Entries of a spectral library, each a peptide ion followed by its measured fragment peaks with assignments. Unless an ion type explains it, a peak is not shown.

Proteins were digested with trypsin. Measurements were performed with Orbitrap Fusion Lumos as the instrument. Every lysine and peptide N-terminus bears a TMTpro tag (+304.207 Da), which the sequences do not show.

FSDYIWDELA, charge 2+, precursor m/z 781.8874
* 136.076   7 immonium Y
* 159.091   27 immonium W
* 203.139   5 y2
* 217.082   2 DE-CO internal
* 245.076   10 DE internal
* 302.113   19 WD internal
* 305.214   3 intact tag
* 415.196   2 IWD internal
* 431.154   9 WDE internal
* 452.281   9 b1
* 539.312   5 b2
* 544.237   2 IWDE internal
* 654.341   57 b3
* 789.411   12 a4
* 817.404   100 b4
* 902.492   8 a5
* 930.487   84 b5
* 1088.569   2 a6
* 1116.570   3 b6
* 1231.600   8 b7
* 1360.640   4 b8
Certainty: 0.99

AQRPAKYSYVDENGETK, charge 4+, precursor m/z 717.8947
* 245.076   3 DE internal
* 276.687   6 y2^2
* 301.113   5 ENG internal
* 305.213   13 intact tag
* 330.709   7 b3^2
* 360.712   5 y4-H2O^2
* 376.250   8 b1
* 451.319   61 y1
* 552.367   100 y2
* 558.657   12 b9^3
* 591.681   10 b10^3
* 630.023   74 b11^3
* 663.397   8 y3-H2O
* 673.039   30 b12^3
* 681.411   21 y3
* 713.641   54 prec-NH3^4
* 713.890   48 prec-NH3^4 13C
* 738.430   43 y4
* 944.534   29 b11^2
* 1009.050   11 b12^2
* 1066.063   9 b13^2
* 1094.581   8 b14^2
* 1096.545   12 y7
* 1159.107   6 b15^2
* 1195.606   5 y8
Certainty: 0.99

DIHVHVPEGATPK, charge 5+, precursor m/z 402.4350
* 110.071   20 immonium H
* 209.139   8 HV-CO internal
* 227.104   5 PE internal
* 237.134   6 HV internal
* 274.690   43 y2^2
* 284.124   35 PEG internal
* 305.215   18 intact tag
* 327.166   6 GATP internal
* 335.696   26 b3^2
* 335.865   5 b6^3
* 355.162   6 PEGA internal
* 385.231   8 b4^2
* 420.241   27 b1
* 451.320   100 y1
* 453.760   96 b5^2
* 503.293   94 b6^2
* 533.324   13 b2
* 548.372   29 y2
* 616.341   6 b8^2
* 642.390   6 a3
* 644.849   32 b9^2
* 670.384   28 b3
* 680.371   6 b10^2
* 741.460   6 a4
* 769.453   32 b4
* 906.507   6 b5
Certainty: 0.98